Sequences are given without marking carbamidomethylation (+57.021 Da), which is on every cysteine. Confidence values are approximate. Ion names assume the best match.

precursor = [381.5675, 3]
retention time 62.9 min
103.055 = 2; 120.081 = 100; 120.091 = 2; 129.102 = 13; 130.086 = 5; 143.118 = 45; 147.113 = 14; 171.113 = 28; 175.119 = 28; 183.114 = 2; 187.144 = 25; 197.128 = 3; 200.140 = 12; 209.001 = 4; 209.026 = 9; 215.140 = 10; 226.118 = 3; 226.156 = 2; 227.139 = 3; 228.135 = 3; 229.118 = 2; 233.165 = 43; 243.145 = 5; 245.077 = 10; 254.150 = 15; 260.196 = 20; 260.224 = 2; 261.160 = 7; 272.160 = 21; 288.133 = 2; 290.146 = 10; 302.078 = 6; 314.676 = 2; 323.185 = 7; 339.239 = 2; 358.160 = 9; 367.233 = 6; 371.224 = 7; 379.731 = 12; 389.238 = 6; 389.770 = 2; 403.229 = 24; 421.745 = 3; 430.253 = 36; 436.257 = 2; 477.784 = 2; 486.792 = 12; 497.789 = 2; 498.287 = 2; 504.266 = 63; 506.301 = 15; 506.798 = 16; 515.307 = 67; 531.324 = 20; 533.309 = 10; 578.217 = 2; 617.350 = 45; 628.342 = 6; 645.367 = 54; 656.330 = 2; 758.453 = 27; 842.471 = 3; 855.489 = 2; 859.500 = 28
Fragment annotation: 143.12 is a(2), 171.11 is b(2), 175.12 is y(1), 187.14 is internal-LT-CO, 197.13 is internal-LT-H2O, 200.14 is internal-LN-CO, 215.14 is internal-LT, 228.14 is internal-LN, 229.12 is internal-LD, 243.15 is internal-NK, 254.15 is internal-GLT-H2O, 272.16 is internal-GLT, 290.15 is y(2), 314.68 is y(5)-NH3 2+, 323.19 is y(5) 2+, 367.23 is b(4)-H2O, 379.73 is y(6) 2+, 403.23 is y(3), 430.25 is y(7) 2+, 486.79 is y(8) 2+, 506.30 is y(9)-H2O 2+, 506.80 is y(9)-H2O 2+ M+1, 515.31 is y(9) 2+, 531.32 is y(4), 628.34 is y(5)-NH3, 645.37 is y(5), 758.45 is y(6), 842.47 is y(7)-NH3, 859.50 is y(7)
Interpretation: IGLTLNKLDR
P(correct): 99%
Chemical formula: C50H91N15O15
Monoisotopic mass: 1141.6819 Da
Share of listed intensity explained: 57%
Bond coverage: 9 of 9
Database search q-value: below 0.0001
Neutral mass: 1141.681 Da
Order not shown by the fragments: none

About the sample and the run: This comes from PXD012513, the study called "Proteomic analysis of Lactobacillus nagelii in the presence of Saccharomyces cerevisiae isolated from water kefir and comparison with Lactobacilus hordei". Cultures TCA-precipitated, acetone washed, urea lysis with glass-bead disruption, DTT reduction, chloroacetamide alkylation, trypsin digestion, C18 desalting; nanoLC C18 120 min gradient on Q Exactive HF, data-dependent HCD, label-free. Sample details: organism: Liquorilactobacillus hordei; strain: TMW 1.1822; material: whole culture cells; treatment: none (single culture); time: 10 hour; medium: water kefir medium. Protease: trypsin. MS instrument: Q Exactive HF | fragmentation: HCD.